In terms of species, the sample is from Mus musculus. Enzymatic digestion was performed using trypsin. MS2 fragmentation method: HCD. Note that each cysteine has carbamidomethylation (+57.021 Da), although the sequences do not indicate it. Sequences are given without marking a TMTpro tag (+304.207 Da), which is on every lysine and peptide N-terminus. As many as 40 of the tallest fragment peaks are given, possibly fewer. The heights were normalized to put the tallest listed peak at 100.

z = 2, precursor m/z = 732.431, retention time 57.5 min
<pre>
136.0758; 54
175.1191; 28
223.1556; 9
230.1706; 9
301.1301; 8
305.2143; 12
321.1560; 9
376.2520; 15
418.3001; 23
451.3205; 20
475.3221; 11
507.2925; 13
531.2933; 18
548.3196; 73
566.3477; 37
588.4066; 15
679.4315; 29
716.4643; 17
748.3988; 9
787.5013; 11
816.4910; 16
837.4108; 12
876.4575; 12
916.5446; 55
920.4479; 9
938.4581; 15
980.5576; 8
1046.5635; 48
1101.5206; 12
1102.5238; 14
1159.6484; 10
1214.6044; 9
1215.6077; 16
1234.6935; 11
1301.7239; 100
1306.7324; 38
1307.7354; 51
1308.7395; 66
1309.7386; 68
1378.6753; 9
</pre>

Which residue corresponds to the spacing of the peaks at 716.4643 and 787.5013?
The gap comes to 71.0370. The residue that fits is alanine (A), residue mass 71.0371.

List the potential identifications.
LGIQAEPLYR (99%)

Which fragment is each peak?
Y immonium = 136.08 | y1 = 175.12 | intact tag = 305.21 | y2-NH3 = 321.16 | b1 = 418.30 | b2 = 475.32 | y4-NH3 = 531.29 | y4 = 548.32 | b3 = 588.41 | b4 = 716.46 | y6 = 748.40 | b5 = 787.50 | y7 = 876.46 | b6 = 916.54 | y9 = 1046.56

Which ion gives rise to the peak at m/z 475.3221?
The identity of the m/z 475.3221 peak is b2: the first 2 residues (LG), charge 1+.